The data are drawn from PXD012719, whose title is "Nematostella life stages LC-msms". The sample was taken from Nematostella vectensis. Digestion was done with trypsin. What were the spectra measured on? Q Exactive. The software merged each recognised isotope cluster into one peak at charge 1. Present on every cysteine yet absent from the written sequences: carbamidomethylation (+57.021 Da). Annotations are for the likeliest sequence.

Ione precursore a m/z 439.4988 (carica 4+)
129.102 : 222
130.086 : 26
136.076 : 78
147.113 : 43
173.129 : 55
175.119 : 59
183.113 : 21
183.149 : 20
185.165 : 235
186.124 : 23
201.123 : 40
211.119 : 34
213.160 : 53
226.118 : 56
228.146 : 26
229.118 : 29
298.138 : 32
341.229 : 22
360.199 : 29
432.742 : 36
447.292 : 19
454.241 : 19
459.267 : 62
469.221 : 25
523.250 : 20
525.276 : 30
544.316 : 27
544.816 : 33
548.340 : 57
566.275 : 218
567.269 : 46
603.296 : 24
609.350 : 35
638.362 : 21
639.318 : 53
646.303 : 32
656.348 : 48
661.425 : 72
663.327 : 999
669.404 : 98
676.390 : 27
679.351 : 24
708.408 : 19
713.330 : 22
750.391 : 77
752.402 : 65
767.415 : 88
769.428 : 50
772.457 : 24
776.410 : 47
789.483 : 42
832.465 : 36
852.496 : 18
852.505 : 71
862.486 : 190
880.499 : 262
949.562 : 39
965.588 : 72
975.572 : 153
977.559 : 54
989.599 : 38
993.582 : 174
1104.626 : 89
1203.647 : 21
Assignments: 175.12 [y1], 469.22 [y3], 566.28 [y4], 663.33 [y5], 776.41 [y6], 213.16 [b2], 646.30 [y5-NH3], 185.17 [a2], 298.14 [internal PEA], 341.23 [internal LAR], 454.24 [internal ARPE], 136.08 [imm Y]
Interpretation: VLARPEANKLPPMYR
Chance of being right: 90%
Modified residues: none
Precursor error: -0.0 ppm
Explained intensity: 38%
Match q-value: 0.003
Organism: Nematostella vectensis
Measured neutral mass: 1753.966 Da
Stretches of unproven order: V1-L2, A3-K9, M13-Y14